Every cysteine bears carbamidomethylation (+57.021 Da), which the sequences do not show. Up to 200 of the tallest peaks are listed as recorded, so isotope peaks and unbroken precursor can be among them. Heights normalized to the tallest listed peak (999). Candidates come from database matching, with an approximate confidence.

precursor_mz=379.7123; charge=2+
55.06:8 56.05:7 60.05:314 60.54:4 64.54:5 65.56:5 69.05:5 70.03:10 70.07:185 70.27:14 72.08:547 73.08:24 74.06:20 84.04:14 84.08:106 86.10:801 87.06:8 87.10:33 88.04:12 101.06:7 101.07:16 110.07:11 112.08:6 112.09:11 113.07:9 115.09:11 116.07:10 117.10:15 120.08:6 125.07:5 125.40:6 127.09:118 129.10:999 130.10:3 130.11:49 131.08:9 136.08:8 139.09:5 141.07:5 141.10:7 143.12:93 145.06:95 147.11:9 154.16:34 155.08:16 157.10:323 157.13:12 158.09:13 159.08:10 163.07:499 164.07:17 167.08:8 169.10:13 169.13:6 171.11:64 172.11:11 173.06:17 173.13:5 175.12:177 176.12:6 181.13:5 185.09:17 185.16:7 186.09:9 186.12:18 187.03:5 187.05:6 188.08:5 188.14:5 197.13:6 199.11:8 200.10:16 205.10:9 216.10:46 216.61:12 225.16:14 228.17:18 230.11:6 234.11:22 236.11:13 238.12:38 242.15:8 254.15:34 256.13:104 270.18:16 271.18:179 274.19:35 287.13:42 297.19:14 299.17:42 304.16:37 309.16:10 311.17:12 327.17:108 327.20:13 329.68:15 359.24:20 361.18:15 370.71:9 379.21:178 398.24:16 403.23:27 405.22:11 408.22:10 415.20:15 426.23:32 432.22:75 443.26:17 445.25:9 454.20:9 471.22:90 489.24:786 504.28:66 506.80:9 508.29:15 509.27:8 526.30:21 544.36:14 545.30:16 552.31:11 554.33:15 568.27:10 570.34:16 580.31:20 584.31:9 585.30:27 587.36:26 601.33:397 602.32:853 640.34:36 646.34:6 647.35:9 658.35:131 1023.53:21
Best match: GVLGQER
Confidence in the match: near certain
Also possible: n/a
Mods: none
Calculated monoisotopic mass: 757.4083 Da
Mass error: +2.4 ppm
Intensity explained: 58%
Bond coverage: 5 of 6
Precursor neutral mass: 757.410 Da
Order not shown by the fragments: G1-V2
Peak labels:
y1: 175.12
y2: 304.16
y3: 432.22
y4: 489.24
y5: 602.32
b2: 157.10
b3: 270.18
b4: 327.20
b6: 584.31
y1-NH3: 158.09
y2-NH3: 287.13
y3-NH3: 415.20
y5-NH3: 585.30
b2-H2O: 139.09
a2: 129.10
parent-H2O²⁺: 370.71
internal LG-CO: 143.12
internal LG: 171.11
internal GQ: 186.09
internal LGQ: 299.17
internal VLGQ: 398.24
V immonium: 72.08
E-H2O immonium: 84.04
L/I immonium: 86.10
Q immonium: 101.07
R-NH3 immonium: 112.09
V immonium 13C: 73.08
L/I immonium 13C: 87.10
a2 13C: 130.11
y1 13C: 176.12

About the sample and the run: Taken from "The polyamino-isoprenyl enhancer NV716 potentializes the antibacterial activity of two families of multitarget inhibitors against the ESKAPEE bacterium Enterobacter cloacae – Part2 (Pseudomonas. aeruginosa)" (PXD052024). The sample analysed here came from Pseudomonas aeruginosa BWHPSA046. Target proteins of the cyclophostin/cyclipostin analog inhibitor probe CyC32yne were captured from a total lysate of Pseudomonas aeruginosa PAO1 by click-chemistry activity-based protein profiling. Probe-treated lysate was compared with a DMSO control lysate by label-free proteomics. Experimental condition: strain: PAO1; material: total cell lysate; extract: streptavidin enrichment of desthiobiotin-clicked proteins. Protein digestion was performed with trypsin. Instrument: Q Exactive Plus. Multiply charged fragments may be listed at their singly charged m/z, since the data were charge-deconvoluted.